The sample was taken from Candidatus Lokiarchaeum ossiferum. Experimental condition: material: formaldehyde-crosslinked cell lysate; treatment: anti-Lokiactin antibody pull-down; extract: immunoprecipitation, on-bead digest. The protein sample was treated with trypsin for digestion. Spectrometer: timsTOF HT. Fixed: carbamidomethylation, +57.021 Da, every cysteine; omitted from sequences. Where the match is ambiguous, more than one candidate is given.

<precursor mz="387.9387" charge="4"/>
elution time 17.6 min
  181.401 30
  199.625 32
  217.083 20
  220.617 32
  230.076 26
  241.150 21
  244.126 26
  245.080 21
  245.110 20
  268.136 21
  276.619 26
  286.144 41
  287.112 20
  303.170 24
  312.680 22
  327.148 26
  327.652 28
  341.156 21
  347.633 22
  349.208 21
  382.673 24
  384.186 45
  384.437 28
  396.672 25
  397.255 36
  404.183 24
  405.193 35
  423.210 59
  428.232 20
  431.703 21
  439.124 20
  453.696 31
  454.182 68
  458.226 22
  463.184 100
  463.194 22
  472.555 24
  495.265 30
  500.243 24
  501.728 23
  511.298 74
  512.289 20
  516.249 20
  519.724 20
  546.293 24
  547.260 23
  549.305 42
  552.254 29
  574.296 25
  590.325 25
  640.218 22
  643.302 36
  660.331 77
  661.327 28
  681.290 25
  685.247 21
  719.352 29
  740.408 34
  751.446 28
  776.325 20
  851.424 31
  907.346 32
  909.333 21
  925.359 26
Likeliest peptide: ERHEEEDINHLK (very high)
Molecular formula: C64H101N21O24
Calculated monoisotopic mass: 1547.7328 Da
Matched intensity: 31%
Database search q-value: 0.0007
Protein match: Gfo/Idh/MocA family oxidoreductase (NEF87_003807, A0ABY6HVH4)
Protein positions: 64-75
Residues whose order the peaks leave open: E1-H3, E6-D7, H10-K12
Ion assignments:
  181.401 30 (n/a)
  199.625 32 (n/a)
  217.083 20 (n/a)
  220.617 32 (n/a)
  230.076 26 (n/a)
  241.150 21 (n/a)
  244.126 26 (n/a)
  245.080 21 (n/a)
  245.110 20 (n/a)
  268.136 21 (b2-H2O)
  276.619 26 (n/a)
  286.144 41 (n/a)
  287.112 20 (n/a)
  303.170 24 (n/a)
  312.680 22 (n/a)
  327.148 26 (n/a)
  327.652 28 (n/a)
  341.156 21 (b5++)
  347.633 22 (n/a)
  349.208 21 (n/a)
  382.673 24 (n/a)
  384.186 45 (n/a)
  384.437 28 (n/a)
  396.672 25 (b6-H2O++)
  397.255 36 (y3)
  404.183 24 (n/a)
  405.193 35 (b3-H2O)
  423.210 59 (b3)
  428.232 20 (n/a)
  431.703 21 (n/a)
  439.124 20 (n/a)
  453.696 31 (n/a)
  454.182 68 (b7-H2O++)
  458.226 22 (n/a)
  463.184 100 (b7++)
  463.194 22 (n/a)
  472.555 24 (n/a)
  495.265 30 (n/a)
  500.243 24 (n/a)
  501.728 23 (n/a)
  511.298 74 (y4)
  512.289 20 (n/a)
  516.249 20 (n/a)
  519.724 20 (b8++)
  546.293 24 (n/a)
  547.260 23 (n/a)
  549.305 42 (n/a)
  552.254 29 (b4)
  574.296 25 (n/a)
  590.325 25 (n/a)
  640.218 22 (n/a)
  643.302 36 (n/a)
  660.331 77 (n/a)
  661.327 28 (n/a)
  681.290 25 (b5)
  685.247 21 (n/a)
  719.352 29 (n/a)
  740.408 34 (n/a)
  751.446 28 (n/a)
  776.325 20 (n/a)
  851.424 31 (y7-NH3)
  907.346 32 (b7-H2O)
  909.333 21 (n/a)
  925.359 26 (b7)